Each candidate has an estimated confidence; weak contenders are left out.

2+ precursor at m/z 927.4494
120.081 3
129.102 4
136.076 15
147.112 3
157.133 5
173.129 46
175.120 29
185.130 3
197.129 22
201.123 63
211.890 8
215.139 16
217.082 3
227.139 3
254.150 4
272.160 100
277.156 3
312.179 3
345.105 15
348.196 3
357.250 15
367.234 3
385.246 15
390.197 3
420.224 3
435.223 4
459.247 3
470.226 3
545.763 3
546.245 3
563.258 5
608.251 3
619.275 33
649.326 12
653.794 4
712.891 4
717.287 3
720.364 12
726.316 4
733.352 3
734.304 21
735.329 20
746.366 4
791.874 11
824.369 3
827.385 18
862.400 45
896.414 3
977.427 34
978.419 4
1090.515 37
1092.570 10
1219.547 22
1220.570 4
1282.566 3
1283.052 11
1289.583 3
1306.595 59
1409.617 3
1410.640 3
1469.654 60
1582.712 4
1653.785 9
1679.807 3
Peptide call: TVAIYSEIDKDC(+57.02)FHR
Posterior probability: 0.99
Mods: carbamidomethylation on C12 | Theoretical neutral mass: 1852.8778 Da | Cleavages seen: 13 of 14 | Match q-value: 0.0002 | Protein: Biotin carboxylase (accC, Q187P8) | Measured neutral mass: 1852.884 Da
Marked peaks:
Imm-F	120.08
Imm-Y	136.08
internal-AI-CO	157.13
a2	173.13
y1	175.12
internal-AI	185.13
b2	201.12
internal-SE	217.08
b3-H2O	254.15
b3	272.16
internal-IY	277.16
y2	312.18
a4	357.25
b4-H2O	367.23
b4	385.25
internal-AIYS	435.22
y3	459.25
y8++	545.76
y4	619.28
y10++	653.79
y5-NH3	717.29
y11-H2O++	726.32
y5	734.30
y11++	735.33
b7-H2O	746.37
y12++	791.87
y13++	827.39
y6	862.40
y7	977.43
y8	1090.52
y9	1219.55
y10	1306.60
y11	1469.65
y13	1653.79

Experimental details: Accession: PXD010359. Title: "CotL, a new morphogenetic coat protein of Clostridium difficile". Organism of origin: Clostridioides difficile 630. Sample details: strain: 630; material: spores; extract: total spore proteins, urea 8 M. Proteolysis: trypsin. Instrument: Q Exactive HF, HCD.